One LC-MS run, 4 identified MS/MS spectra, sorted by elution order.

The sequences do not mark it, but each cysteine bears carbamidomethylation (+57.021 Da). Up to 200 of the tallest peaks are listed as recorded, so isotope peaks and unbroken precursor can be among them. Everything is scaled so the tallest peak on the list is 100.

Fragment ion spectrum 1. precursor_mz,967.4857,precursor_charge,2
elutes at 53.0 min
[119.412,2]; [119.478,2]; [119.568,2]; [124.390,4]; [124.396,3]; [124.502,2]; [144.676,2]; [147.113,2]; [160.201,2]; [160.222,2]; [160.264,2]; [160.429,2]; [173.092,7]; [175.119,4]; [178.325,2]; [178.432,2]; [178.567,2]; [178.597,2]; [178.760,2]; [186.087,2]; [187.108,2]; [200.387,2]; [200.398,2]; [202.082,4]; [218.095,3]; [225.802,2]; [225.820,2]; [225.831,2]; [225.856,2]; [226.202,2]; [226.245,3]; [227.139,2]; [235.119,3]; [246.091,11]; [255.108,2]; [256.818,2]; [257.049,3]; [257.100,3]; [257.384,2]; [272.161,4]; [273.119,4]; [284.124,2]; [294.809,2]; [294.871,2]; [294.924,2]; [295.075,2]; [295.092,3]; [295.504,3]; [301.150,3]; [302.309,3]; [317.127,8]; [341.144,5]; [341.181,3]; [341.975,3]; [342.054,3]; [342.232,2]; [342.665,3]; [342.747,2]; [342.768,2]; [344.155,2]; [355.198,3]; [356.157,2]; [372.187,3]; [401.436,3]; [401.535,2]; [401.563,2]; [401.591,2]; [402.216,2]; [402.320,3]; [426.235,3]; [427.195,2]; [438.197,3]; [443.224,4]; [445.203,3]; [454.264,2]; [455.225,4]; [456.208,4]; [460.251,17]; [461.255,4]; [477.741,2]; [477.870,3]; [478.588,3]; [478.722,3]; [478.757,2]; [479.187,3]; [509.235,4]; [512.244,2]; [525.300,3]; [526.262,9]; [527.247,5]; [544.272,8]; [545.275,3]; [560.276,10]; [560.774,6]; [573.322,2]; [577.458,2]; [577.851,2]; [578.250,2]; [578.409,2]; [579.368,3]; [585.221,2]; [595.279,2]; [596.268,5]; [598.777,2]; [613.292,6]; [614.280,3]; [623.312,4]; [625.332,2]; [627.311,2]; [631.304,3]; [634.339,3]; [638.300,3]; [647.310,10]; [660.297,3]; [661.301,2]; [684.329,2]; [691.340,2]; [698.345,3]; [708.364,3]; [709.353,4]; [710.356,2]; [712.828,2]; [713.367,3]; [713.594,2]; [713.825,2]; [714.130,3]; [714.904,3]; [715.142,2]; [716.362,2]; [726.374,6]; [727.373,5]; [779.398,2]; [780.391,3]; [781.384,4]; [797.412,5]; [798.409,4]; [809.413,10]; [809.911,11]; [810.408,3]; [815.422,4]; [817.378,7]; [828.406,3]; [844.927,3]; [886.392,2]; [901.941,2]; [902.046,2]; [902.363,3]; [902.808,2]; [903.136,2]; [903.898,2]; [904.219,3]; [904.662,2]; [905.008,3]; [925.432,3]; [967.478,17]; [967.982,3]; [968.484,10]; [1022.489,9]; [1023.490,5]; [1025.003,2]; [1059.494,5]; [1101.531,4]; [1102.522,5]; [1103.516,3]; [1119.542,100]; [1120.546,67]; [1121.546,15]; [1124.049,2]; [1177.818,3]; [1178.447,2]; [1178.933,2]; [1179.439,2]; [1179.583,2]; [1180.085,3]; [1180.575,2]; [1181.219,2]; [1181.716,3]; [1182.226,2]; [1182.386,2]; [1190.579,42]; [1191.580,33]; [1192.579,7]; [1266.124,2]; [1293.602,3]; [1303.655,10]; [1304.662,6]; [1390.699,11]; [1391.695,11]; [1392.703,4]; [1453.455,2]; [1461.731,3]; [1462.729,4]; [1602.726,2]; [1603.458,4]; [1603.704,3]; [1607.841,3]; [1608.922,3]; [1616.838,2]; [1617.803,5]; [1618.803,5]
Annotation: 173.092 (b2), 175.119 (y1), 186.087 (int NA), 187.108 (int VS), 202.082 (int SN), 255.108 (int SNA-18), 272.161 (b3), 273.119 (int SNA), 301.150 (int VSN), 341.181 (b4-18), 372.187 (int AVSN), 443.224 (y4-17), 455.225 (b5-18), 456.208 (b5-17), 460.251 (y4), 461.255 (y4 13C), 526.262 (b6-18), 527.247 (b6-17), 544.272 (b6), 545.275 (b6 13C), 560.276 (y11^2), 560.774 (y11^2 13C), 613.292 (b7-18), 614.280 (b7-17), 623.312 (y5), 631.304 (b7), 726.374 (b8-18), 727.373 (b8-18 13C), 781.384 (y7), 797.412 (b9-18), 798.409 (b9-18 13C), 815.422 (b9), 925.432 (y9), 967.478 (p^2), 967.982 (p^2 13C), 1022.489 (y10), 1023.490 (y10 13C), 1101.531 (y11-18), 1102.522 (y11-17), 1103.516 (y11-17 13C), 1119.542 (y11), 1120.546 (y11 13C), 1121.546 (y11 13C2), 1190.579 (y12), 1191.580 (y12 13C), 1192.579 (y12 13C2), 1303.655 (y13), 1304.662 (y13 13C), 1390.699 (y14), 1391.695 (y14 13C), 1392.703 (y14 13C2), 1461.731 (y15), 1462.729 (y15 13C)
Best candidate: TAVSNASIAPPGSSAYPSTR
How sure: 99%
Also possible: n/a

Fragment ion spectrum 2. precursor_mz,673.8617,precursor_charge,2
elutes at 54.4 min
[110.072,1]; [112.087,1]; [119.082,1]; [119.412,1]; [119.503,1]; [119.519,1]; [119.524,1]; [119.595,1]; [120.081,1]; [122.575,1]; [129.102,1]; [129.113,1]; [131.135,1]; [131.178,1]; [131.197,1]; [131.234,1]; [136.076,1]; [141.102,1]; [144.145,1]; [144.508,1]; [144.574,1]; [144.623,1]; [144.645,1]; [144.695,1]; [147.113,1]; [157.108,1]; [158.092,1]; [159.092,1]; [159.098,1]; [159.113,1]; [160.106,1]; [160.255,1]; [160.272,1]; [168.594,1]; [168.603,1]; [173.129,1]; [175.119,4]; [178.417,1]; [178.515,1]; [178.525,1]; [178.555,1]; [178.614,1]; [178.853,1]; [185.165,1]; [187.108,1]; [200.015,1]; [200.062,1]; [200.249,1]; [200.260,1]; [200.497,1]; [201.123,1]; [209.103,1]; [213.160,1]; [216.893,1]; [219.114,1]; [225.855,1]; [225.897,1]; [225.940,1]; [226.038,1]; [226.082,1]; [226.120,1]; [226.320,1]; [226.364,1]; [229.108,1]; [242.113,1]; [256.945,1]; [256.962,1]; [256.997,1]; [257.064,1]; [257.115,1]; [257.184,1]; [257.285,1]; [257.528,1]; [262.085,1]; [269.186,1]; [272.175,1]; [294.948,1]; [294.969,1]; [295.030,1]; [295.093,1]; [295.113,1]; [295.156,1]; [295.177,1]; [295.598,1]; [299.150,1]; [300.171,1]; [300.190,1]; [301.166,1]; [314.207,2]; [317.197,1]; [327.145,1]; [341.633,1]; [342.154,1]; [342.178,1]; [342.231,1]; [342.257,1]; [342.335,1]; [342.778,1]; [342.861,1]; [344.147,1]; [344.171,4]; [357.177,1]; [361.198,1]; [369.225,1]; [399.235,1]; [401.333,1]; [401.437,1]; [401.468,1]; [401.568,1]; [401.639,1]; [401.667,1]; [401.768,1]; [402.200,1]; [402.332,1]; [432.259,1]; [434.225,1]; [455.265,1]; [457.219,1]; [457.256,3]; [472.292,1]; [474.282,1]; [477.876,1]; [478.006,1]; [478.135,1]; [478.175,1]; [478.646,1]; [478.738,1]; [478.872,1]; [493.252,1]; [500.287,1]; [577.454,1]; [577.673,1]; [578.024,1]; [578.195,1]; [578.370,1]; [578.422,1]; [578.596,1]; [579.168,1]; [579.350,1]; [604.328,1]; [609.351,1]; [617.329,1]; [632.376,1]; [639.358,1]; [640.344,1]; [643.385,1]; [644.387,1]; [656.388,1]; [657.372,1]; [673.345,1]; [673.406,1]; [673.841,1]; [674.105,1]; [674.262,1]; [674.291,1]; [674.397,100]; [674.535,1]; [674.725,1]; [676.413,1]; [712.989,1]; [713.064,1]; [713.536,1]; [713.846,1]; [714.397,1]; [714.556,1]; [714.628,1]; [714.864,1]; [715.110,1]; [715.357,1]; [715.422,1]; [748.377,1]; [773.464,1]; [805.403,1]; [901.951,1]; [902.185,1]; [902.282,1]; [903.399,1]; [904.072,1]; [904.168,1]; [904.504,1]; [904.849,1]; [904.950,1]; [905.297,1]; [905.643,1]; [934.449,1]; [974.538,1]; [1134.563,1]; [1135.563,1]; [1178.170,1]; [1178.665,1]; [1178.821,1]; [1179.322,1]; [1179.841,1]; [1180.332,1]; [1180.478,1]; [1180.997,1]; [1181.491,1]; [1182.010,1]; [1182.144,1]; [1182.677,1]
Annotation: 129.102 (y1-18), 147.113 (y1), 185.165 (a2), 213.160 (b2), 300.190 (b3), 434.225 (y4), 604.328 (y6), 805.403 (y8), 934.449 (y9), 1134.563 (y11), 1135.563 (y11 13C)
Best candidate: IVSLENSAVDATK
How sure: 90%
Also possible: n/a

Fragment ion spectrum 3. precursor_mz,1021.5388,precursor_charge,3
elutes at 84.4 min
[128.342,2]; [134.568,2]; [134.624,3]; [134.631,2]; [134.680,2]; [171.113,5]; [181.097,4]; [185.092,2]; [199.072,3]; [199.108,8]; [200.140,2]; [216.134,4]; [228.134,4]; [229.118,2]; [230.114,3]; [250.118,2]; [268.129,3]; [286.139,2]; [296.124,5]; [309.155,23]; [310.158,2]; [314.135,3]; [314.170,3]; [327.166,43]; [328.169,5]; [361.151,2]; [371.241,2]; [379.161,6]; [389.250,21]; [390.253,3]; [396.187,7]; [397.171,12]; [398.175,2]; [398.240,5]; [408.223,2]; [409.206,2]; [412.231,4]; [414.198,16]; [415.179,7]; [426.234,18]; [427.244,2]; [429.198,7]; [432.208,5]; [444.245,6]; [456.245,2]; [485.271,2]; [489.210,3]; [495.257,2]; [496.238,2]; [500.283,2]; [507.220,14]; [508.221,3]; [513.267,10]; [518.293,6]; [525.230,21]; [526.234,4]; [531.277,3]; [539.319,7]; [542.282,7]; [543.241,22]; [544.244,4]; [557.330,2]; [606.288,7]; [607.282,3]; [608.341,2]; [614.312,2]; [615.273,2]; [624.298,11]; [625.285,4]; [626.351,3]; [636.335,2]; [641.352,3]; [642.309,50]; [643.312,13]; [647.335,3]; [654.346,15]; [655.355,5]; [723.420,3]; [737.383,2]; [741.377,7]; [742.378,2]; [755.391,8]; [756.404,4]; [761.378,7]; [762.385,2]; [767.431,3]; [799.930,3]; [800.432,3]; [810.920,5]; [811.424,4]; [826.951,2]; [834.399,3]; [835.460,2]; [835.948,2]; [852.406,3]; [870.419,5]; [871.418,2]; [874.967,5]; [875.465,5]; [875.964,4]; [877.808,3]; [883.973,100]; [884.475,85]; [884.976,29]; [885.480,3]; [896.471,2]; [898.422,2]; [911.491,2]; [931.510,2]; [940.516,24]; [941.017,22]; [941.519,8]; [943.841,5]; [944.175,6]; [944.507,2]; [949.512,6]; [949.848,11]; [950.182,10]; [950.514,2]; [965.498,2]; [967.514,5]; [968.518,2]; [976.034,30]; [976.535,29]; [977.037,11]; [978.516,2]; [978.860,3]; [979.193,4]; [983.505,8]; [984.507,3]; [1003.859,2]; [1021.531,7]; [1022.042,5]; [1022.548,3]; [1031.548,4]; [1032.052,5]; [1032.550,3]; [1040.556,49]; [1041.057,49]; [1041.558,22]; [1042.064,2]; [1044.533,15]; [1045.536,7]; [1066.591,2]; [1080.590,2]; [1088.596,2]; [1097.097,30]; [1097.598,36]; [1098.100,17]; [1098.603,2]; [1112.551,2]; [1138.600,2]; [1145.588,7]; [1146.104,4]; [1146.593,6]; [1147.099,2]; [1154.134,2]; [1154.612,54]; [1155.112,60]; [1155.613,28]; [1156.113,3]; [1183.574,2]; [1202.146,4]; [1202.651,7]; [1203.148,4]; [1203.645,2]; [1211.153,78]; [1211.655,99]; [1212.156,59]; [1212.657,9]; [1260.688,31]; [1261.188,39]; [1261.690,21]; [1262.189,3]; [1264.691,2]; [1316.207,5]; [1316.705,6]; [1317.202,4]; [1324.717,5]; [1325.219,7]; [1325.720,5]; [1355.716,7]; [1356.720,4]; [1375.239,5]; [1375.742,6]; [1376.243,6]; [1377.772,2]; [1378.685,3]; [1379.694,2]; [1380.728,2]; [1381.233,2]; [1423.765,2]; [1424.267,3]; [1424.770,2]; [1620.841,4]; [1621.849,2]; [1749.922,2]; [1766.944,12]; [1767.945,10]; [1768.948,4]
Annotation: 171.113 (int PT-28), 181.097 (int PT-18), 185.092 (int SP), 199.072 (b2-18), 199.108 (int PT), 200.140 (int QV-28), 228.134 (int QV), 229.118 (int LD), 230.114 (int TQ), 286.139 (a3), 296.124 (b3-18), 309.155 (int PTQ-18), 310.158 (int PTQ-18 13C), 314.135 (b3), 314.170 (int IEA), 327.166 (int PTQ), 328.169 (int PTQ 13C), 371.241 (y2-18), 389.250 (y2), 390.253 (y2 13C), 397.171 (b4-18), 398.175 (b4-18 13C), 412.231 (int PASR), 414.198 (int SPTQ), 415.179 (b4), 426.234 (int PTQV), 429.198 (int DIEA), 456.245 (int QVLD), 500.283 (y3-18), 518.293 (y3), 525.230 (b5-18), 526.234 (b5-18 13C), 539.319 (int PTQVL), 543.241 (b5), 544.244 (b5 13C), 614.312 (a6), 615.273 (int NEEK[GG]), 624.298 (b6-18), 625.285 (b6-17), 642.309 (b6), 643.312 (b6 13C), 647.335 (y4), 654.346 (int PTQVLD), 655.355 (int PTQVLD 13C), 737.383 (b7-18), 755.391 (b7), 761.378 (y5), 762.385 (y5 13C), 799.930 (y13^2), 800.432 (y13^2 13C), 852.406 (b8-18), 870.419 (b8), 871.418 (b8 13C), 874.967 (y15-18^2), 875.465 (y15-18^2 13C), 875.964 (y15-18^2 13C2), 883.973 (y15^2), 884.475 (y15^2 13C), 884.976 (y15^2 13C2), 885.480 (y15^2 13C3), 931.510 (y16-18^2), 940.516 (y16^2), 941.017 (y16^2 13C), 941.519 (y16^2 13C2), 949.512 (y25^3), 949.848 (y25^3 13C), 950.182 (y25^3 13C2), 950.514 (y25^3 13C3), 965.498 (b9-18), 967.514 (y17-17^2), 976.034 (y17^2), 976.535 (y17^2 13C), 977.037 (y17^2 13C2), 983.505 (b9), 984.507 (b9 13C), 1031.548 (y18-18^2), 1032.052 (y18-18^2 13C), 1032.550 (y18-18^2 13C2), 1040.556 (y18^2), 1041.057 (y18^2 13C), 1041.558 (y18^2 13C2), 1042.064 (y18^2 13C3), 1044.533 (y8), 1045.536 (y8 13C), 1097.097 (y19^2), 1097.598 (y19^2 13C), 1098.100 (y19^2 13C2), 1098.603 (y19^2 13C3), 1112.551 (b10), 1145.588 (y9), 1146.104 (y20-17^2), 1146.593 (y9 13C), 1154.612 (y20^2), 1155.112 (y20^2 13C), 1155.613 (y20^2 13C2), 1156.113 (y20^2 13C3), 1183.574 (b11), 1202.146 (y21-18^2), 1202.651 (y21-18^2 13C), 1203.148 (y21-18^2 13C2), 1203.645 (y21-18^2 13C3), 1211.153 (y21^2), 1211.655 (y21^2 13C), 1212.156 (y21^2 13C2), 1212.657 (y21^2 13C3), 1260.688 (y22^2), 1261.188 (y22^2 13C), 1261.690 (y22^2 13C2), 1262.189 (y22^2 13C3), 1316.207 (y23-17^2), 1316.705 (y23-17^2 13C), 1317.202 (y23-17^2 13C2), 1324.717 (y23^2), 1325.219 (y23^2 13C), 1325.720 (y23^2 13C2), 1355.716 (y11), 1356.720 (y11 13C), 1375.239 (y24^2), 1375.742 (y24^2 13C), 1376.243 (y24^2 13C2), 1423.765 (y25^2), 1424.267 (y25^2 13C), 1424.770 (y25^2 13C2), 1749.922 (y15-17), 1766.944 (y15), 1767.945 (y15 13C), 1768.948 (y15 13C2)
Best candidate: [Acetyl]-SSPTQVLDIEALPASRPITPSVNEEK[GG]K
How sure: 85%
Also possible: [Acetyl]-SSPTQVLDIEALPASRPITPSVNEEKK[GG] 15%

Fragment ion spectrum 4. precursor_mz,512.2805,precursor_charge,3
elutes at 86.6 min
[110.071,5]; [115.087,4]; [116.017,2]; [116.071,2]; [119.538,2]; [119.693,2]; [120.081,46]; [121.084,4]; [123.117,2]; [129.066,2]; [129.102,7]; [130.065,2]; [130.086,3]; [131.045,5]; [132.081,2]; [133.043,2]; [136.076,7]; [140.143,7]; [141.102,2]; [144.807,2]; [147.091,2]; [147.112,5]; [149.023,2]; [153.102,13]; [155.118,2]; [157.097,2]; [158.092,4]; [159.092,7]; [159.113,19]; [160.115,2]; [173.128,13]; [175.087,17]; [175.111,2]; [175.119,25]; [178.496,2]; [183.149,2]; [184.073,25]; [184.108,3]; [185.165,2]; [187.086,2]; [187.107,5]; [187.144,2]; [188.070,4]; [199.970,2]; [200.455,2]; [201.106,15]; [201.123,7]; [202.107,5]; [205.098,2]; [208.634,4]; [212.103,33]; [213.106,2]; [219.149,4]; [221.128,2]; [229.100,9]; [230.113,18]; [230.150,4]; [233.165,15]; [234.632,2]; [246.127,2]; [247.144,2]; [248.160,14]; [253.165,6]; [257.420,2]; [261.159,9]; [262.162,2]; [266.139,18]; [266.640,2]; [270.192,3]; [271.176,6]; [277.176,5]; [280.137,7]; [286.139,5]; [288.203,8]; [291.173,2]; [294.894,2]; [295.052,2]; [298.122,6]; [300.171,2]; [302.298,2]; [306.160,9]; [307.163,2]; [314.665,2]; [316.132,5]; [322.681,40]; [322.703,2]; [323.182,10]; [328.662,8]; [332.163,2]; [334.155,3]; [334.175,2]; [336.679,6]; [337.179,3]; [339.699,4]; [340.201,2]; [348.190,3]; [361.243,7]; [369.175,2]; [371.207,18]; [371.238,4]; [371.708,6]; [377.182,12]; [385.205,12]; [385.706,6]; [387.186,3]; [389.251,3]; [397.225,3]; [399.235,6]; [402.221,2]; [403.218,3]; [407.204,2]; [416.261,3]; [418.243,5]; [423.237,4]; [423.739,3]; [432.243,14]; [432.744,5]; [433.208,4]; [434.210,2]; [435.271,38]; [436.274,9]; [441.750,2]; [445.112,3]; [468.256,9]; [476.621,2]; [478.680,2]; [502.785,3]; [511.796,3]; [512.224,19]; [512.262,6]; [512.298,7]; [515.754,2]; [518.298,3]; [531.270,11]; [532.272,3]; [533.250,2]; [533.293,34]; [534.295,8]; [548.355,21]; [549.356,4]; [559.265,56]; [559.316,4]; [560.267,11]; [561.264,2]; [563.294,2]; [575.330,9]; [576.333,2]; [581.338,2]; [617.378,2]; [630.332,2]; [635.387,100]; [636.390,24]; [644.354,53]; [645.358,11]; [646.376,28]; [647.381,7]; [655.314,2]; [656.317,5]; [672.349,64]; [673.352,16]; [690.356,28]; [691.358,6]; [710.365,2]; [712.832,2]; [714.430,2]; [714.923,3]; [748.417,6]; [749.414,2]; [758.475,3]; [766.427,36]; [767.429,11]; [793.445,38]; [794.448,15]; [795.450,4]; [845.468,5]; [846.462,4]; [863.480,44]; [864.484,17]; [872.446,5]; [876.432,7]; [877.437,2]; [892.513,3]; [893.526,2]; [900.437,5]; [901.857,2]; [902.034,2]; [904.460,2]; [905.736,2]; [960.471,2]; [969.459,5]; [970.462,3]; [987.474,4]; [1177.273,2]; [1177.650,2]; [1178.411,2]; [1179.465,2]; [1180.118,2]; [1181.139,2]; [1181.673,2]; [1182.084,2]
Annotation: 120.081 (imm(F)), 121.084 (imm(F) 13C), 133.043 (imm(C(cam))), 158.092 (y1-17), 173.128 (int SI-28), 175.119 (y1), 201.106 (int PM-28), 201.123 (int SI), 202.107 (int PM-28 13C), 229.100 (int PM), 233.165 (int IF-28), 253.165 (b2-17), 261.159 (int IF), 262.162 (int IF 13C), 270.192 (b2), 271.176 (y2-17), 280.137 (b4^2), 288.203 (y2), 298.122 (int PMS-18), 316.132 (int PMS), 332.163 (int MSI), 336.679 (b5^2), 337.179 (b5^2 13C), 348.190 (int SIF), 371.238 (a3), 385.205 (b6^2), 385.706 (b6^2 13C), 399.235 (b3), 418.243 (y3-17), 423.237 (y7-18^2), 423.739 (y7-18^2 13C), 432.243 (y7^2), 432.744 (y7^2 13C), 435.271 (y3), 436.274 (y3 13C), 531.270 (a4), 532.272 (a4 13C), 548.355 (y4), 549.356 (y4 13C), 559.265 (b4), 560.267 (b4 13C), 617.378 (y5-18), 635.387 (y5), 636.390 (y5 13C), 644.354 (a5), 645.358 (a5 13C), 672.349 (b5), 673.352 (b5 13C), 748.417 (y6-18), 749.414 (y6-18 13C), 766.427 (y6), 767.429 (y6 13C), 845.468 (y7-18), 863.480 (y7), 864.484 (y7 13C), 872.446 (a7), 900.437 (b7), 969.459 (b8-18), 970.462 (b8-18 13C), 987.474 (b8)
Best candidate: LRECLPMSIFLR
How sure: 99%
Also possible: n/a

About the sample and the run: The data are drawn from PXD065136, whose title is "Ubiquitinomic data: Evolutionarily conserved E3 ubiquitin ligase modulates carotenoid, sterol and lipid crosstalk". The sample derives from Phaffia rhodozyma. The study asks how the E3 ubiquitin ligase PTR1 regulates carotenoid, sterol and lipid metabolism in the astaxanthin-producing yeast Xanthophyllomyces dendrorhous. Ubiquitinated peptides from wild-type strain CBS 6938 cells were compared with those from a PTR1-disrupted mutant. The sample: strain: CBS 6938; genotype: wild type; material: cells; time: 12 h culture; extract: K-ε-GG ubiquitin remnant peptide enrichment. Proteins were subjected to digestion with trypsin. Instrument: Q Exactive HF-X (fragmentation by HCD).